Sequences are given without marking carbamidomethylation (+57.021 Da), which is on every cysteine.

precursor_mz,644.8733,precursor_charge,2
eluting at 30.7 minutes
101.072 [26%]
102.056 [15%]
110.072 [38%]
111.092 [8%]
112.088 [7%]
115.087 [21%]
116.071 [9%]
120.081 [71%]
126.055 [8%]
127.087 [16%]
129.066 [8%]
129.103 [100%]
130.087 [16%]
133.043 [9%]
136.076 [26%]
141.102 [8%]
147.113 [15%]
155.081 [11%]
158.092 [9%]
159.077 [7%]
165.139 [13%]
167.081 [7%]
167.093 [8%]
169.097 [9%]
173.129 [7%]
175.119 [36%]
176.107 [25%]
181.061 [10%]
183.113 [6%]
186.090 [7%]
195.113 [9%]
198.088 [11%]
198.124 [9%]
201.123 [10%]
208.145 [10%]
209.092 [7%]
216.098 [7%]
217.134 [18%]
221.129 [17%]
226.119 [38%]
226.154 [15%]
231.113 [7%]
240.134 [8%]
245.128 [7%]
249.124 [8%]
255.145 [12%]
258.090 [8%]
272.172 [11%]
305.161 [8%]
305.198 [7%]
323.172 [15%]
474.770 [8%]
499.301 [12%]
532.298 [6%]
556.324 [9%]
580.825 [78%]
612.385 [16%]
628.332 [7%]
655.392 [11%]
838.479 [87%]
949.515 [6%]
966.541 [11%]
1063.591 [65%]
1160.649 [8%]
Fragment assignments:
y1 175.12
y2 272.17
y5 499.30
y6 612.39
y8 838.48
y9 966.54
y10 1063.59
y10++ 532.30
y11 1160.65
y11++ 580.83
b2 226.15
y1-NH3 158.09
y2-NH3 255.15
y9-NH3 949.52
y9-H2O++ 474.77
b2-H2O 208.15
b3-H2O 305.20
int PPQ 323.17
imm. Q 101.07
imm. E 102.06
imm. R-NH3 112.09
Top hit: KPPQPELGGLPR (99%)
Modifications: none
Formula: C58H97N17O16
Mass error: +1.6 ppm
Cleavages seen: 8 of 11
Source protein: PML-RARA-regulated adapter molecule 1 (PRAM1, Q96QH2)
Protein positions: 320-331
Species: Homo sapiens
Measured neutral mass: 1287.732 Da

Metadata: Organism(s): Homo sapiens. The study maps proteome changes in primary human peripheral blood mononuclear cells upon inflammatory stimulation and subsequent dexamethasone treatment. This dataset holds the nuclear protein fraction of untreated control cells from three donors, each split into four fractions and measured twice. The sample: material: peripheral blood mononuclear cells; treatment: untreated control; extract: nuclear proteins; method: Q Exactive LC-MS/MS. Proteins were cut into peptides with trypsin. Fragmentation | HCD.